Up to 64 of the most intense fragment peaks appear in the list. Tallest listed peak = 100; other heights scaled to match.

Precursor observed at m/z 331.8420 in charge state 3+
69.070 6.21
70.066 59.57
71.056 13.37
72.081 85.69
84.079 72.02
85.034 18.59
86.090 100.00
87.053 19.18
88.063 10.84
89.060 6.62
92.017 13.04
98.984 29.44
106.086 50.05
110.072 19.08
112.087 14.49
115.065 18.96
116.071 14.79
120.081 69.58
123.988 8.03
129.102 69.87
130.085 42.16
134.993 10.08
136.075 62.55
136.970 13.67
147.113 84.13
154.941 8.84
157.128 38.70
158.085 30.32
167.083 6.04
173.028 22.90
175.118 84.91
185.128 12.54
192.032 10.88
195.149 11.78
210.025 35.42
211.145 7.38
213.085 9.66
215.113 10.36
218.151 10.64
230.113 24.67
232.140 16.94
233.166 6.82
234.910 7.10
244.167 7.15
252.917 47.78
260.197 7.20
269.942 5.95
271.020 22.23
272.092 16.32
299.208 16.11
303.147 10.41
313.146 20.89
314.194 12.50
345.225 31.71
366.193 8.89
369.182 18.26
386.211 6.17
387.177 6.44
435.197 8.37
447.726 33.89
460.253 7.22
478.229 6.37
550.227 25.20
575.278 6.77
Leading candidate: VYRDDIGR
Match confidence: very high
Mods: none
Chemical formula: C42H68N14O14
Monoisotopic mass: 992.5039 Da
Precursor mass error: +0.2 ppm
Share of listed intensity explained: 26%
Source protein: AP-2 complex subunit mu (Ap2m1, P84091)
Observed mass: 992.504 Da
Annotation:
y1	175.118
y1++	88.063
y2	232.140
y3	345.225
y4	460.253
y5	575.278
y6++	366.193
y7++	447.726
y2-NH3	215.113
internal-YRD	435.197
internal-YRDD	550.227
imm V	72.081
imm R-NH3	112.087
imm Y	136.075

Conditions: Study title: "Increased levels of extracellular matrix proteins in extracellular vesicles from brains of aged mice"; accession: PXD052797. The sample analysed here came from Mus musculus. Sample conditions: strain: C57BL/6J; material: brain extracellular vesicles. Proteins were cut into peptides with trypsin. Acquisition was done on Q Exactive HF.